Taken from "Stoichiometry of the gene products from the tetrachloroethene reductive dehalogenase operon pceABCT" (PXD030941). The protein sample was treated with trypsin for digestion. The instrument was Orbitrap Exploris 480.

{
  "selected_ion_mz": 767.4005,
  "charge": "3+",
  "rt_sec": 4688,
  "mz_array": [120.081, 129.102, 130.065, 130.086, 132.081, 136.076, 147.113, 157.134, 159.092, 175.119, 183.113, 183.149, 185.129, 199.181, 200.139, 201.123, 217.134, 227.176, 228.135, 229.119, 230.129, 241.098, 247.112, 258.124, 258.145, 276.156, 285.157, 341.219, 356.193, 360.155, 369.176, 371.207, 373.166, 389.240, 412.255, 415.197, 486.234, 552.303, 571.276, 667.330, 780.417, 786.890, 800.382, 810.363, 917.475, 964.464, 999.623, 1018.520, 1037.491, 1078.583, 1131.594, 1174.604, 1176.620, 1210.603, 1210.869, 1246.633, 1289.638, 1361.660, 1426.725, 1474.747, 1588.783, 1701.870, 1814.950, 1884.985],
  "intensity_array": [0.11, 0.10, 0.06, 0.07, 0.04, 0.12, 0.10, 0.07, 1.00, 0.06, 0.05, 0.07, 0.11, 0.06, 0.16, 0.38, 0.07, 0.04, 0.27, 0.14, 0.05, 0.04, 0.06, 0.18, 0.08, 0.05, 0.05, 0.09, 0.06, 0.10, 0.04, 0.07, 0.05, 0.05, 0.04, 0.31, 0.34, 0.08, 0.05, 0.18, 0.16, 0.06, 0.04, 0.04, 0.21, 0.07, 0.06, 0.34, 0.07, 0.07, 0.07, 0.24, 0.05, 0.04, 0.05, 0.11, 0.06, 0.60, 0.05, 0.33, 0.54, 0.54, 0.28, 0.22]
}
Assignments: [(159.092, "imm W"), (1361.660, "y11"), (1701.870, "y14"), (1588.783, "y13"), (201.123, "a2"), (1018.520, "y8"), (486.234, "b4"), (1474.747, "y12"), (415.197, "b3"), (1814.950, "y15"), (228.135, "IN internal"), (917.475, "y7"), (258.124, "WA internal"), (667.330, "y5"), (200.139, "IN-28 internal"), (780.417, "y6"), (229.119, "b2"), (136.076, "imm Y"), (185.129, "AI internal"), (1246.633, "y10"), (129.102, "y1-18"), (147.113, "y1"), (341.219, "IIN internal"), (552.303, "y4"), (258.145, "y2-18"), (371.207, "LWA internal"), (130.086, "y1-17"), (157.134, "AI-28 internal"), (199.181, "II-28 internal"), (276.156, "y2"), (389.240, "y3"), (230.129, "WA-28 internal"), (227.176, "II internal"), (412.255, "AIIN internal")]
Likeliest peptide: DLWAIINLDDITHIDYLEK (prob. 99%)
Chemical formula: C106H162N24O33
Calculated monoisotopic mass: 2299.1736 Da
Precursor error: +2.6 ppm
Explained intensity: 77%
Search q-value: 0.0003